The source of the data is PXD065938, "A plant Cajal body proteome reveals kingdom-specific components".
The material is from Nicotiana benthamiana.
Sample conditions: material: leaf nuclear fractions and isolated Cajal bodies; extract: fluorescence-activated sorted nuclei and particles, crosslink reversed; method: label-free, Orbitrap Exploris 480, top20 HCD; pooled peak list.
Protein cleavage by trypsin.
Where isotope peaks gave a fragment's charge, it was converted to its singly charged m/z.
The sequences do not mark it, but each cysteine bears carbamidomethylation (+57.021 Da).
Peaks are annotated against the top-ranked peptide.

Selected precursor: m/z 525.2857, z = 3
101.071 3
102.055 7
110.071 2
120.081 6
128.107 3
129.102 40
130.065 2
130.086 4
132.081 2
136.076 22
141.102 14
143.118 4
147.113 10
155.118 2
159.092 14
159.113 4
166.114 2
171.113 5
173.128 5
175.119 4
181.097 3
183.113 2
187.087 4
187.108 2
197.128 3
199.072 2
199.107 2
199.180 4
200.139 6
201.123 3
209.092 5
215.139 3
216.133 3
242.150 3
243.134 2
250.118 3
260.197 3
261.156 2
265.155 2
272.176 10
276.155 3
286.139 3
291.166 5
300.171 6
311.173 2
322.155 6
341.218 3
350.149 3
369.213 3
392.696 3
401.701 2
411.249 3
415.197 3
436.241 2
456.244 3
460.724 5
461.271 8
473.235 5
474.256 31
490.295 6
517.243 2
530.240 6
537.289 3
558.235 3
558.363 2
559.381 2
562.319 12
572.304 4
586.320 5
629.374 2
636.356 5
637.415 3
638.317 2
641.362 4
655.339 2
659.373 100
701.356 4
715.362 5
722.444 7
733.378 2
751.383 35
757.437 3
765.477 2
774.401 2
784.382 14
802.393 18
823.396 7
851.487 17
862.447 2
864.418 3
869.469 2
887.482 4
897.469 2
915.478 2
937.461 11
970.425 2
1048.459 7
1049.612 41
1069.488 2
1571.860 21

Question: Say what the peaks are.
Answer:
* 147.113 = y1 +K
* 291.166 = y3 +GS
* 461.271 = y5 +GI
* 562.319 = y6 +T
* 659.373 = y7 +P
* 216.133 = b2 +SK
* 473.235 = b4 +QE
* 586.320 = b5 +L
* 715.362 = b6 +E
* 802.393 = b7 +S
* 401.701 = b7++
* 915.478 = b8 +I
* 129.102 = y1-H2O
* 130.086 = y1-NH3
* 641.362 = y7-H2O
* 199.107 = b2-NH3
* 784.382 = b7-H2O
* 392.696 = b7-H2O++
* 897.469 = b8-H2O
* 774.401 = a7
* 887.482 = a8
* 369.213 = internal-IPTG
* 101.071 = immonium Q
* 102.055 = immonium E

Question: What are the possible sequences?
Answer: {"SKQELESIPTGIGSK": "firm"}

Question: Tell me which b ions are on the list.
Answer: b2, b4, b5, b6, b7 and b8.

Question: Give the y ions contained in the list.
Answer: y1, y3, y5, y6 and y7.

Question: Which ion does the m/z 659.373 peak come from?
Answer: m/z 659.373 is identified as y7, representing the last 7 residues (PTGIGSK), charge 1+.